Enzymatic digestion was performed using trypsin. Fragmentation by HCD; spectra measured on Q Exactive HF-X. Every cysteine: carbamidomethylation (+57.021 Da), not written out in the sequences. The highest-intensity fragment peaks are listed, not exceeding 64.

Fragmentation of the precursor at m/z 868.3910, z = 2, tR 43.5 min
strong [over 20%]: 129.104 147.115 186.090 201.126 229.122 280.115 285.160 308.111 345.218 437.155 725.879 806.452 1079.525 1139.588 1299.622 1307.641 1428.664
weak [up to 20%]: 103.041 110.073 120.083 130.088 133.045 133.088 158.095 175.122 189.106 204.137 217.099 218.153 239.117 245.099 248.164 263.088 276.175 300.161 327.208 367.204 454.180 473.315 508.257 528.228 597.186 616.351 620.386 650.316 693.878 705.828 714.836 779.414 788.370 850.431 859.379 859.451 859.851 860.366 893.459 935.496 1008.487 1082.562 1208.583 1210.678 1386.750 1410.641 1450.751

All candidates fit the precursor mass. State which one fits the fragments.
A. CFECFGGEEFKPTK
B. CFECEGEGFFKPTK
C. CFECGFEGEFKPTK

Candidate C.

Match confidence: 0.99
Marked peaks: 147.115 y1+ | 248.164 y2+ | 345.218 y3+ | 473.315 y4+ | 620.386 y5+ | 806.452 y7+ | 935.496 y8+ | 1082.562 y9+ | 1139.588 y10+ | 1299.622 y11+ | 650.316 y11++ | 1428.664 y12+ | 714.836 y12++ | 788.370 y13++ | 308.111 b2+ | 437.155 b3+ | 597.186 b4+ | 129.104 y1-H2O+ | 130.088 y1-NH3+ | 327.208 y3-H2O+ | 705.828 y12-H2O++ | 133.045 a1+ | 280.115 a2+ | 859.379 prec-H2O++ | 276.175 int. FK | 120.083 immonium F